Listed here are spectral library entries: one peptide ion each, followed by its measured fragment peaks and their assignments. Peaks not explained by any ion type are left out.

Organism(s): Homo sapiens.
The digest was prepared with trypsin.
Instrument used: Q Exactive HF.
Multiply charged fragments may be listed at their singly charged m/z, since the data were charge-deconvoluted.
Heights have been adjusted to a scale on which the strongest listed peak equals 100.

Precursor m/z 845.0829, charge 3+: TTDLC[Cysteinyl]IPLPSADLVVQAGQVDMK
```
147.113  16 "y1"
175.107  10 "a2"
183.150  12 "internal IP-CO"
185.092  18 "b2-H2O"
186.088  14 "internal GQ"
201.123  12 "internal DL-CO"
203.103  11 "b2"
211.144  14 "internal IP"
228.134  20 "internal VQ"
229.118  9 "internal DL"
238.119  12 "internal PSA-H2O"
256.130  7 "internal PSA"
257.125  12 "internal QAG"
278.153  40 "y2"
300.118  13 "b3-H2O"
318.129  27 "b3"
330.164  6 "y6-H2O++"
356.191  7 "internal VQAG"
371.155  100 "internal PSAD"
385.183  6 "internal QAGQ"
393.179  29 "y3"
403.219  8 "a4"
431.212  15 "b4"
492.248  27 "y4"
581.292  40 "internal PLPSAD"
603.277  6 "y5-NH3"
653.228  9 "b5"
677.328  73 "y6"
748.369  71 "y7"
766.311  36 "b6"
859.398  37 "y8-NH3"
863.359  8 "b7"
876.425  40 "y8"
975.493  65 "y9"
1074.554  37 "y10"
1346.585  11 "b12"
1459.675  6 "b13"
```
ID confidence: probable, 90%